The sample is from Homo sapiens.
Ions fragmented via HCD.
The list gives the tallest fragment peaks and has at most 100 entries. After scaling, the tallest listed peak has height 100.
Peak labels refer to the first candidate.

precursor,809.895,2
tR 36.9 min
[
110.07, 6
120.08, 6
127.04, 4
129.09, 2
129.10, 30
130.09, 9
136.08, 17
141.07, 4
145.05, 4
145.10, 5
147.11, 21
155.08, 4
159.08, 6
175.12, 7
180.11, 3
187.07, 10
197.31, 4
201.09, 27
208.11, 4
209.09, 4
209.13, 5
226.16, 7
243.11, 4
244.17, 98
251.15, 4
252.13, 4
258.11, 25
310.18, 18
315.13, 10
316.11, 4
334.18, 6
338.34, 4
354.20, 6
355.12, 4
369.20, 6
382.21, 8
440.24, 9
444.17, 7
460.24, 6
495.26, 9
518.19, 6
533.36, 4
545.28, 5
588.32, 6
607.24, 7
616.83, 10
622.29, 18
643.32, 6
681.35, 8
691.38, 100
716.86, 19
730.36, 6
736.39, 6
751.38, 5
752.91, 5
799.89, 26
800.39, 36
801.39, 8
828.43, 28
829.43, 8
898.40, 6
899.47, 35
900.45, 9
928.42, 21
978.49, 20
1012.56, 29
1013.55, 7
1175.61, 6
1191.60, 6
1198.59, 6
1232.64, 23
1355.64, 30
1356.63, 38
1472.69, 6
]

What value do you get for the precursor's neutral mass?
That works out to 1617.775 Da: (m/z − 1.00728) × 2.

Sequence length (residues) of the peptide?
Length: 15 residues.

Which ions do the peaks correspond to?
y1 147.11 | y2 310.18 | y4 495.26 | y6 691.38 | y7 828.43 | y8 899.47 | y9 1012.56 | y10 1175.61 | y10^2+ 588.32 | y11 1232.64 | y11^2+ 616.83 | y12^2+ 681.35 | y13^2+ 716.86 | b2 187.07 | b3 258.11 | b5 444.17 | b6 607.24 | b9 928.42 | b14 1472.69 | y1-H2O 129.10 | y1-NH3 130.09 | a2 159.08 | p-NH3^2+ 801.39 | internal-AE 201.09 | internal-DAE 316.11 | internal-GYL 334.18 | internal-PVNA 382.21 | H immonium 110.07 | Y immonium 136.08

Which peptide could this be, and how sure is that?
ADAEGYLAHPVNAYK
Assignment confidence: confident, 99%

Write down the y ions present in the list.
y1, y2, y4, y6, y7, y8, y9, y10, y11, y12 and y13.